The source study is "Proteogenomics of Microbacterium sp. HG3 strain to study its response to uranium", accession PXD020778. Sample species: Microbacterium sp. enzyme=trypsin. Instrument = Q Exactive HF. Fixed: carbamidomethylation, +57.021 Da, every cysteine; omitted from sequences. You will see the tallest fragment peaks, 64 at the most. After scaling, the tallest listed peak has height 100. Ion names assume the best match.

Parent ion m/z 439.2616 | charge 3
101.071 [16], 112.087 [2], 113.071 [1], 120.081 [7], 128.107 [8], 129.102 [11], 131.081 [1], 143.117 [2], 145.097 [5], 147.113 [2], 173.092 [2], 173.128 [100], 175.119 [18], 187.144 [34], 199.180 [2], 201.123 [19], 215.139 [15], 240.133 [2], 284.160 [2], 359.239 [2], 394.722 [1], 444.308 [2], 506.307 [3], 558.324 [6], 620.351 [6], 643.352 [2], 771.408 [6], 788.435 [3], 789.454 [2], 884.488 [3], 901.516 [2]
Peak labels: y1 = 175.119; y3 = 444.308; y7 = 788.435; y7++ = 394.722; y8 = 901.516; y10++ = 558.324; b2 = 201.123; y5-NH3 = 643.352; y7-NH3 = 771.408; y8-NH3 = 884.488; b3-H2O = 284.160; a2 = 173.128; internal TL-CO = 187.144; internal TL = 215.139; R-NH3 immonium = 112.087
Hits:
- TVTLLGASEIRR (prob. 90%)
Modified residues: none
Elemental formula: C56H102N18O18
Calculated monoisotopic mass: 1314.7619 Da
Share of listed intensity explained: 75%
Bond coverage: 5 of 11
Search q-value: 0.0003
Observed mass: 1314.763 Da